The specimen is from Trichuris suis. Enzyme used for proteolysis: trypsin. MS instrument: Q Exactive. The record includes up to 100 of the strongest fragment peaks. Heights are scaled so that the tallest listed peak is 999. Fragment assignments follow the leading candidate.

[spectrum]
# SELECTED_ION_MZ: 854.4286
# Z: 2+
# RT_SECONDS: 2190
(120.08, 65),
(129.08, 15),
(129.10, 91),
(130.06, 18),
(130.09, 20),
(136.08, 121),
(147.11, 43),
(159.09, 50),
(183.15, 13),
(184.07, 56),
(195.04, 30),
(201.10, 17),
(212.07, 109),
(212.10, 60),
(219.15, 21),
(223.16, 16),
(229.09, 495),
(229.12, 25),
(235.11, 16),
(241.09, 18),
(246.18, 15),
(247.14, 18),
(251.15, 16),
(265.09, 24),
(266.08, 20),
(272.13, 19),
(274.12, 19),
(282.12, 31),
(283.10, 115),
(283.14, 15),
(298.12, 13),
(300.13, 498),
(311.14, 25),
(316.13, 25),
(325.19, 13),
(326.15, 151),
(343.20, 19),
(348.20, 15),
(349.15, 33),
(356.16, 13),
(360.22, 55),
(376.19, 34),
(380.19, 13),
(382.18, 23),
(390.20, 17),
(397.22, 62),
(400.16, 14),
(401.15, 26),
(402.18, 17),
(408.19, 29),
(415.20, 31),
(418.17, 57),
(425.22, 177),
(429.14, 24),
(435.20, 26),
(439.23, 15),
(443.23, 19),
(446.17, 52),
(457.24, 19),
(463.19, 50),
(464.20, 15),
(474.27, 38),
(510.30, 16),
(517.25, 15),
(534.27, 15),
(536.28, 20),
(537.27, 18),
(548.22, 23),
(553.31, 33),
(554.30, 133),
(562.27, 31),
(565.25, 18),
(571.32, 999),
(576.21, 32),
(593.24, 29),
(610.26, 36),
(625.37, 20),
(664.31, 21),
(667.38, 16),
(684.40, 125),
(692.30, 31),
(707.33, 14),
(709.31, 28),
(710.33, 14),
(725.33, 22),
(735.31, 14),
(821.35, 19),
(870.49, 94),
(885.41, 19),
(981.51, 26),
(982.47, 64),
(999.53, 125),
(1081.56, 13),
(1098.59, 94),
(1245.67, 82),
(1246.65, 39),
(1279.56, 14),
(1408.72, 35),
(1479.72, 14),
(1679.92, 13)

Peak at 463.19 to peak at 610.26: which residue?
Gap: 147.07 | Match: phenylalanine (F) | Residue mass: 147.07

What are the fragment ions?
147.11: y_1
246.18: y_2
360.22: y_3
474.27: y_4
571.32: y_5
684.40: y_6
870.49: y_7
999.53: y_8
1098.59: y_9
1245.67: y_10
1408.72: y_11
229.09: b_2
300.13: b_3
463.19: b_4
610.26: b_5
129.10: y_1-H2O
130.09: y_1-NH3
343.20: y_3-NH3
457.24: y_4-NH3
554.30: y_5-NH3
667.38: y_6-NH3
981.51: y_8-H2O
1081.56: y_9-NH3
212.07: b_2-NH3
282.12: b_3-H2O
283.10: b_3-NH3
446.17: b_4-NH3
593.24: b_5-NH3
692.30: b_6-NH3
821.35: b_7-NH3
201.10: a_2
272.13: a_3
435.20: a_4
212.10: int PN
219.15: int FV-CO
229.12: int VE
235.11: int AY
247.14: int FV
298.12: int EW-H2O
311.14: int YF
316.13: int EW
325.19: int IPN
326.15: int PNN
349.15: int NAY
376.19: int FVE
382.18: int AYF
397.22: int WIP
415.20: int VEW
425.22: int PNNV
439.23: int IPNN
562.27: int FVEW
120.08: imm(F)
136.08: imm(Y)
159.09: imm(W)

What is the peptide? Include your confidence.
NNAYFVEWIPNNVK
Estimated probability: 99%

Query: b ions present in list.
b2, b3, b4 and b5.

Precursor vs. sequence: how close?
The calculated m/z is 854.4281, so the error is +0.6 ppm.